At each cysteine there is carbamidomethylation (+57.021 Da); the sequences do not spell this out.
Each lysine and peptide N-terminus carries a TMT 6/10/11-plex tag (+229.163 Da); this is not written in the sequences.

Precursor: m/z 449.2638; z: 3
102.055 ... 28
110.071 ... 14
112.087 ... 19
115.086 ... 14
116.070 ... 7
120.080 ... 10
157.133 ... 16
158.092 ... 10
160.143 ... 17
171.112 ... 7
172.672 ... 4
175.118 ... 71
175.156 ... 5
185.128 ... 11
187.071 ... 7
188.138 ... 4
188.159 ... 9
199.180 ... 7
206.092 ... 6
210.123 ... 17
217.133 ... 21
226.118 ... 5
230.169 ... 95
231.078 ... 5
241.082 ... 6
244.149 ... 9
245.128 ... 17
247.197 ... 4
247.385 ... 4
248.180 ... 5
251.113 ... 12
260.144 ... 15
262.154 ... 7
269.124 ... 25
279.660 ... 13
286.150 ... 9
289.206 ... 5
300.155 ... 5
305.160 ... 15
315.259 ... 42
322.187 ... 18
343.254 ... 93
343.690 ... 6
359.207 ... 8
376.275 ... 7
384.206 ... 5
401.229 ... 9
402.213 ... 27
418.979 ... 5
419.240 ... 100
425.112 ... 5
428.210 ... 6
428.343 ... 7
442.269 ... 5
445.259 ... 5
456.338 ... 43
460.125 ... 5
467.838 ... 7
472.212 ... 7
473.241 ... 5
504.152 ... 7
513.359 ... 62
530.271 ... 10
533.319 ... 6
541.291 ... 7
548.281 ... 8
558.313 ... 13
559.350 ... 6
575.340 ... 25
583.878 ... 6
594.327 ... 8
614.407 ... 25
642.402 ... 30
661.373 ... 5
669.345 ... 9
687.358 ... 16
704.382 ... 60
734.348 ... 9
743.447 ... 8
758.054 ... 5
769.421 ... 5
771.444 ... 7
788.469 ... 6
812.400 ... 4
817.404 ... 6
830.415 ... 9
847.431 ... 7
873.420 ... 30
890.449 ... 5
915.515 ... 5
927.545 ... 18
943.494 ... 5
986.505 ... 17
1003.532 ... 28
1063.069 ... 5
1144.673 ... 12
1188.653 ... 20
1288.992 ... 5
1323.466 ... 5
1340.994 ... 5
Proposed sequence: LLGEERPFR - confident, 99%
Formula: C58[13C]4H101N16[15N]O16
Monoisotopic mass: 1344.7717 Da
Precursor mass error: -1.6 ppm
Share of listed intensity explained: 70%
Cleavages seen: 8 of 8
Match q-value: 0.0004
Measured neutral mass: 1344.770 Da
Residues the ladder does not order: none
Peak identities: 102.06 E immonium, 112.09 R-NH3 immonium, 120.08 F immonium, 158.09 y1-NH3, 171.11 int(LG), 175.12 y1, 187.07 int(GE), 210.12 y3 2+, 217.13 int(PF-CO), 230.17 tag ion, 245.13 int(PF), 279.66 y4-NH3 2+, 286.15 int(ER), 300.16 int(LGE), 305.16 y2-NH3, 315.26 a1, 322.19 y2, 343.25 b1, 343.69 y5-H2O 2+, 401.23 y3-H2O, 402.21 y3-NH3, 419.24 y3, 428.34 a2, 456.34 b2, 472.21 int(GEER), 513.36 b3, 530.27 int(ERPF), 558.31 y4-NH3, 575.34 y4, 614.41 a4, 642.40 b4, 687.36 y5-NH3, 704.38 y5, 743.45 a5, 771.44 b5, 873.42 y7-NH3, 890.45 y7, 927.55 b6, 986.51 y8-NH3, 1003.53 y8

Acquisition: Protease for the digest: trypsin. Acquisition instrument: Orbitrap Fusion Lumos.